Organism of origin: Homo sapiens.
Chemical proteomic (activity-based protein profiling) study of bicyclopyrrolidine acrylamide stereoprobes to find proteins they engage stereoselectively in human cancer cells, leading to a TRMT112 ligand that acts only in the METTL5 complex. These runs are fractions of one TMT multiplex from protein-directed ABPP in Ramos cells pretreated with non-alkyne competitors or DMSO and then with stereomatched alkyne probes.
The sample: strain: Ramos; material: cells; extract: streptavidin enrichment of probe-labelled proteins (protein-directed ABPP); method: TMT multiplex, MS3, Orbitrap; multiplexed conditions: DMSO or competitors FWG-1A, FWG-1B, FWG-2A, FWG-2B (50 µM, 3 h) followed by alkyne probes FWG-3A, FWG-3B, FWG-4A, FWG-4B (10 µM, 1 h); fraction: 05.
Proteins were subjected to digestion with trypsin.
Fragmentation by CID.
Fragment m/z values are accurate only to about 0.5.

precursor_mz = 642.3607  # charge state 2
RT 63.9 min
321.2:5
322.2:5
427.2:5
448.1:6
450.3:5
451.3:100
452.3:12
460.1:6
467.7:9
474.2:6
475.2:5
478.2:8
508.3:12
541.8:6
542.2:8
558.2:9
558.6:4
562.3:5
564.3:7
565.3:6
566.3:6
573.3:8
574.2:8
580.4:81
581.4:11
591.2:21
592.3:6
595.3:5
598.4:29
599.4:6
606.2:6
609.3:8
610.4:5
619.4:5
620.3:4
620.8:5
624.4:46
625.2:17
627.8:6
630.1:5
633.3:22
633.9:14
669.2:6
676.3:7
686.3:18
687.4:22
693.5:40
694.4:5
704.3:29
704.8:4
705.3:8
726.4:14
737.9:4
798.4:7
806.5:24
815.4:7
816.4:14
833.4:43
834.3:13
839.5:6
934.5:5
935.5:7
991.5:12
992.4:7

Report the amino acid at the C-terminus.
Lysine, symbol K.

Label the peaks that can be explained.
321.2 [a3], 451.3 [y1], 452.3 [y1 isotope], 460.1 [b4-H2O], 478.2 [b4], 562.3 [y2-H2O], 573.3 [b5-H2O], 580.4 [y2], 581.4 [y2 isotope], 591.2 [b5], 592.3 [b5 isotope], 633.3 [precursor-H2O^2+], 686.3 [b6-H2O], 687.4 [b6-NH3], 693.5 [y3], 694.4 [y3 isotope], 704.3 [b6], 806.5 [y4], 815.4 [b7-H2O], 816.4 [b7-NH3], 833.4 [b7], 834.3 [b7 isotope], 935.5 [y5]

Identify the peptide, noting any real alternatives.
SNFELLEK[+304.2071] [99%]

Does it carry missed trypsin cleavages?
Zero missed sites.

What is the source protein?
Protein-tyrosine kinase 2-beta (PTK2B, Q14289), residues 199 to 206.

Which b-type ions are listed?
b4, b5, b6 and b7.